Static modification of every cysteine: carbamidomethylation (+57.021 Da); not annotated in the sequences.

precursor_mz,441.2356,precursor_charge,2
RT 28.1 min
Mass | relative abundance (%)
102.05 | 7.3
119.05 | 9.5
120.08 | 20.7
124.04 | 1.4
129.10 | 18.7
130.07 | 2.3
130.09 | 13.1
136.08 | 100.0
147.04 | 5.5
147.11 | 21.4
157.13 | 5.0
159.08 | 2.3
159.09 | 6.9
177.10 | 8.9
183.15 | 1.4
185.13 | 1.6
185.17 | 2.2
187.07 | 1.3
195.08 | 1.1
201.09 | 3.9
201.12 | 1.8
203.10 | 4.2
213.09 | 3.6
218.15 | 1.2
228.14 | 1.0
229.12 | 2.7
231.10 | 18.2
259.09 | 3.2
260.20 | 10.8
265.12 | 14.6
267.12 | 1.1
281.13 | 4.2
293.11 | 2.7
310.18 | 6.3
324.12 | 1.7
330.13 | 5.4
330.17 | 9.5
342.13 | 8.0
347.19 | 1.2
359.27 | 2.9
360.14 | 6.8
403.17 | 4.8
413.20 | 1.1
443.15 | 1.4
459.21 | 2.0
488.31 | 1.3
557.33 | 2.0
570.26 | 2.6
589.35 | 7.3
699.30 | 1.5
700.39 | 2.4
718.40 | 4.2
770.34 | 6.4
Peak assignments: 147.11: y1, 260.20: y2, 359.27: y3, 488.31: y4, 589.35: y5, 718.40: y6, 293.11: b2, 129.10: y1-H2O, 130.09: y1-NH3, 700.39: y6-H2O, 265.12: a2, 201.12: int(EV-CO), 203.10: int(ET-CO), 213.09: int(ET-H2O), 229.12: int(EV), 231.10: int(ET), 330.17: int(TEV), 342.13: int(ETE-H2O), 360.14: int(ETE), 459.21: int(ETEV), 136.08: immonium Y
Peptide: YETEVIK
Certainty: confident
PTMs: none
Formula: C40H64N8O14
Precursor error: +2.8 ppm
Backbone bonds with an ion: 6 of 6
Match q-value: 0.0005
Source protein: Large ribosomal subunit protein uL6 (rplF, A0AA87NUQ8)
Residues: 165-171
Precursor neutral mass: 880.457 Da

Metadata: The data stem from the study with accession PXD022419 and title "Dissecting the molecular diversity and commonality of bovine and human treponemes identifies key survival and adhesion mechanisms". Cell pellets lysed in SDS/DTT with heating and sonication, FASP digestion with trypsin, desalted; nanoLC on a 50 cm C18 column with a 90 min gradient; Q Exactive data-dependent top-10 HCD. Recorded for this sample: organism: Treponema sp. T19; material: cell pellet. Digestion was done with trypsin. Acquisition instrument: Q Exactive.